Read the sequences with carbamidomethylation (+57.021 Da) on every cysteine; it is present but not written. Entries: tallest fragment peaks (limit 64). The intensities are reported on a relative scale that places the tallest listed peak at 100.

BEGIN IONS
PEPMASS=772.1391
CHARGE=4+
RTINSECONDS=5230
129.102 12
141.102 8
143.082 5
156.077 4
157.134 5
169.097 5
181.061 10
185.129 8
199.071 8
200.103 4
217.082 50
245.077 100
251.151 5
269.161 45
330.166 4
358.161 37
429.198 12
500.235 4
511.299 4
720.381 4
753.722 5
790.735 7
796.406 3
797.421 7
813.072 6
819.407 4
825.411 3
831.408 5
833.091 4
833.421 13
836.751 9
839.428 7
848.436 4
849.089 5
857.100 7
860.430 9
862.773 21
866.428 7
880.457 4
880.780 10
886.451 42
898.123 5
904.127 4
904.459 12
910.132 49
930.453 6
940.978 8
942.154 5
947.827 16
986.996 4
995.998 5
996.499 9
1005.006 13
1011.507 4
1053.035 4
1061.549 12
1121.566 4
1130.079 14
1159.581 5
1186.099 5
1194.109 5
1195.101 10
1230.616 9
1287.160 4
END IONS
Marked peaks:
  269.161 y2
  511.299 y4
  1011.507 y8
  797.421 y13²⁺
  940.978 y16²⁺
  1005.006 y17²⁺
  1061.549 y18²⁺
  1130.079 y19²⁺
  753.722 y19³⁺
  1194.109 y20²⁺
  796.406 y20³⁺
  862.773 y22³⁺
  886.451 y23³⁺
  910.132 y24³⁺
  947.827 y25³⁺
  245.077 b2
  358.161 b3
  429.198 b4
  500.235 b5
  251.151 y2-H2O
  1121.566 y9-H2O
  995.998 y17-H2O²⁺
  996.499 y17-NH3²⁺
  1053.035 y18-NH3²⁺
  217.082 a2
  330.166 a3
  143.082 int(AA)
  157.134 int(LA-CO)
  185.129 int(LA)
  200.103 int(AQ)
Candidate sequences:
  DELAAAQQHLQASEQRVAQLEEENKHL | almost certain, 99%
Elemental formula: C129H209N41O47
Calculated monoisotopic mass: 3084.5225 Da
Bonds covered: 13 of 26
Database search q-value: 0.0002
Observed mass: 3084.527 Da
Residues the ladder does not order: D1-E2, A6-Q7, A12-E14, Q15-Q19, L20-E23, N24-K25, H26-L27

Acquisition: The biological material was derived from Trichoplusia ni. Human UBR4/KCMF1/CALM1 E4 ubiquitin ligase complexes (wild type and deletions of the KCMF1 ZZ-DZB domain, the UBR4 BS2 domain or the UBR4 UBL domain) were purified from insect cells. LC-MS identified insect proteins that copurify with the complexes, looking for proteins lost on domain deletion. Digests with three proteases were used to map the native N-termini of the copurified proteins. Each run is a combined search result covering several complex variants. The proteins were cleaved with Asp-N. The mass spectrometer used was Orbitrap Exploris 480, with HCD as the fragmentation method.